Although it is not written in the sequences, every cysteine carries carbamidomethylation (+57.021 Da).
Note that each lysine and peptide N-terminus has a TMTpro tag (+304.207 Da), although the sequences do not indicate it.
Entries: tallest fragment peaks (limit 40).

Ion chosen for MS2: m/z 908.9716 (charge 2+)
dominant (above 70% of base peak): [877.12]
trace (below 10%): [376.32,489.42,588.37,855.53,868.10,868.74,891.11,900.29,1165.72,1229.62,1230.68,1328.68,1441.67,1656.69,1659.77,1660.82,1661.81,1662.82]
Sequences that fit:
#1 ALVSQCNLYM[Oxidation]AAR: probable
Modified residues: oxidation on M10 | Elemental formula: C71[13C]7H130N20[15N]2O23S2 | Calculated monoisotopic mass: 1815.9296 Da | Error: -0.5 ppm | Matched intensity: 14% | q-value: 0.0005 | Measured neutral mass: 1815.929 Da | Residues whose order the peaks leave open: S4-R13
Peak labels: b1 at 376.32 | b2 at 489.42 | b3 at 588.37 | prec-H2O++ at 900.29 | y10 at 1229.62 | y10 M+1 at 1230.68 | y11 at 1328.68

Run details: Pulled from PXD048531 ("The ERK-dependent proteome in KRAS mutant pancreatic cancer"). Biological source: Homo sapiens. Conditions of this sample: material: cultured cells; health: pancreatic ductal adenocarcinoma (KRAS mutant); extract: total peptides (global proteome); multiplexed conditions: SCH772984 1 uM vs vehicle (DMSO), 1 h and 24 h; fraction: 15. The protein sample was treated with trypsin for digestion. Fragment spectra were generated by CID and measured on Orbitrap Fusion Lumos. Fragments were measured at unit resolution, so match them within 0.5 m/z.